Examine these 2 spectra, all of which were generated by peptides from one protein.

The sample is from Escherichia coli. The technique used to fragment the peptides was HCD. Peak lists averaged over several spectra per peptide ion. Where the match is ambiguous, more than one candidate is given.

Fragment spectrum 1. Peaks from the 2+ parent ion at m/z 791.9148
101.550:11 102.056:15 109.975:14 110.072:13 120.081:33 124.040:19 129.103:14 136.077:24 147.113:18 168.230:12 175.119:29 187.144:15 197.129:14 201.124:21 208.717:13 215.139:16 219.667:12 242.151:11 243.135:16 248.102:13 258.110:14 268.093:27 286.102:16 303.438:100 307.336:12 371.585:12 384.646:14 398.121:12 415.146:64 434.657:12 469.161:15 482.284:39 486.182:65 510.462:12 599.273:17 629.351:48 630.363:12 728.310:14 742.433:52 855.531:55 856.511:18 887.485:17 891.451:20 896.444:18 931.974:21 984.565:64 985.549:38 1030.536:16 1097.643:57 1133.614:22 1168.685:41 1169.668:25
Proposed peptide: [Acetyl]-NEEALELLFGHLR 99%
Identified fragments: 486.182 is b4; 984.565 is y8; 415.146 is b3; 1097.643 is y9; 855.531 is y7; 742.433 is y6; 629.351 is y5; 1168.685 is y10; 482.284 is y4; 120.081 is imm F; 175.119 is y1; 268.093 is b2-H2O; 599.273 is b5; 243.135 is internal-LE; 215.139 is internal-LE-CO; 286.102 is b2; 102.056 is imm E; 469.161 is b4-NH3; 728.310 is b6; 258.110 is a2; 110.072 is imm H; 398.121 is b3-NH3; 630.363 is y5 M+1

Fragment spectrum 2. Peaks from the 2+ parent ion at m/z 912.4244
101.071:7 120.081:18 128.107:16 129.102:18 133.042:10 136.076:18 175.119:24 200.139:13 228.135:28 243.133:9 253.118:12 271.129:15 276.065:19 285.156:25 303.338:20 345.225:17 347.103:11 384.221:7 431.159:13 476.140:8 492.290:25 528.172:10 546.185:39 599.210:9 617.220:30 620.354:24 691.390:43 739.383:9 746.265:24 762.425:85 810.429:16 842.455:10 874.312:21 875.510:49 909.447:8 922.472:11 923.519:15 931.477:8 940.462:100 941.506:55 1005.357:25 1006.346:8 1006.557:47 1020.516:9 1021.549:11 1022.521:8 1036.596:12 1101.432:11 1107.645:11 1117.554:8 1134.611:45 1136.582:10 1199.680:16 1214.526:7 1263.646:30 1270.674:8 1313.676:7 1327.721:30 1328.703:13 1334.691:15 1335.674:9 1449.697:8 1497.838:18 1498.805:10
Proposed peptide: LDC[Carbamyl]DAEQMIAAQFGLR 99%
Identified fragments: 762.425 is y7; 875.510 is y8; 1006.557 is y9; 1134.611 is y10; 691.390 is y6; 1263.646 is y11; 492.290 is y4; 175.119 is y1; 620.354 is y5; 120.081 is imm F; 345.225 is y3; 1334.691 is y12; 1335.674 is y12 M+1; 101.071 is imm Q; 384.221 is internal-IAAQ

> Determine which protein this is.
Chaperedoxin (cnoX, P77395).

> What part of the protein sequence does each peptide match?
LDCDAEQMIAAQFGLR (61-76), NEEALELLFGHLR (232-244).

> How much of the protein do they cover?
10%, that is 29 of 284 residues.